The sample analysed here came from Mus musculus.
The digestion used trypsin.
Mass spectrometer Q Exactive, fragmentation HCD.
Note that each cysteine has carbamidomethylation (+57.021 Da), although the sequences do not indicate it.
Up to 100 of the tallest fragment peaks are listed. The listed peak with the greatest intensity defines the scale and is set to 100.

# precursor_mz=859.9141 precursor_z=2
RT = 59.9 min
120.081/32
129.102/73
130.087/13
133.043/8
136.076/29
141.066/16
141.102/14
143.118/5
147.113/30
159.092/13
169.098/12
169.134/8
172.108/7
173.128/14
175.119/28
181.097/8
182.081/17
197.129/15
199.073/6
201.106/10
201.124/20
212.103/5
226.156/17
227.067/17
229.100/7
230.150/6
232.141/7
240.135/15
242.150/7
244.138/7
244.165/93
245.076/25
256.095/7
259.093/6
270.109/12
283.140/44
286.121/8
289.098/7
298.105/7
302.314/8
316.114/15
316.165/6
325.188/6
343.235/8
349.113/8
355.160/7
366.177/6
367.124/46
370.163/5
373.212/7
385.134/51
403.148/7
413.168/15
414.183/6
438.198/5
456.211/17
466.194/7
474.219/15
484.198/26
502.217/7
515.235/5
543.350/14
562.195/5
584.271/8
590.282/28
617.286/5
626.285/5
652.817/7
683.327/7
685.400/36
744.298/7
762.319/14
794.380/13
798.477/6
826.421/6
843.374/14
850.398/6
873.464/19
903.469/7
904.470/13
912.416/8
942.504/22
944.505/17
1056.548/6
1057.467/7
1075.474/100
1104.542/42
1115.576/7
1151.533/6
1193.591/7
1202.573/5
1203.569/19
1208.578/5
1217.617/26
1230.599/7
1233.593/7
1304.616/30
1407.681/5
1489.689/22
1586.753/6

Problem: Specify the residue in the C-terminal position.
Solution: Lysine (K)

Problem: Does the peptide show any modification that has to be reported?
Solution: Negative.

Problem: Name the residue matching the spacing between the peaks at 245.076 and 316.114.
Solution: Observed difference: 71.038. Matching residue: alanine (A). Residue mass: 71.037.

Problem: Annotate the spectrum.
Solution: 147.11 (y1 +K) | 244.17 (y2 +P) | 343.24 (y3 +V) | 543.35 (y5 +SL) | 873.46 (y9) | 944.51 (y10 +A) | 1104.54 (y11 +C) | 1217.62 (y12 +I) | 245.08 (b2 +ED) | 316.11 (b3 +A) | 403.15 (b4 +S) | 502.22 (b5 +V) | 129.10 (y1-H2O) | 130.09 (y1-NH3) | 226.16 (y2-H2O) | 227.07 (b2-H2O) | 298.11 (b3-H2O) | 385.13 (b4-H2O) | 484.20 (b5-H2O) | 474.22 (a5) | 289.10 (internal CAG) | 133.04 (imm C(cam))

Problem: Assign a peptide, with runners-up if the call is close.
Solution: EDASVICAGSADSLVPK
Est. probability: 99%

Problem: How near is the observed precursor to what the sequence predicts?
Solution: -3.3 ppm, based on a calculated m/z of 859.9169.

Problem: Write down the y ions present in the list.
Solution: y1, y2, y3, y5, y9, y10, y11 and y12.

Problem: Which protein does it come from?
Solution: Scavenger receptor cysteine-rich domain-containing protein DMBT1 (Cdcp3, A0A1L1SUH6), residues 2399 to 2415.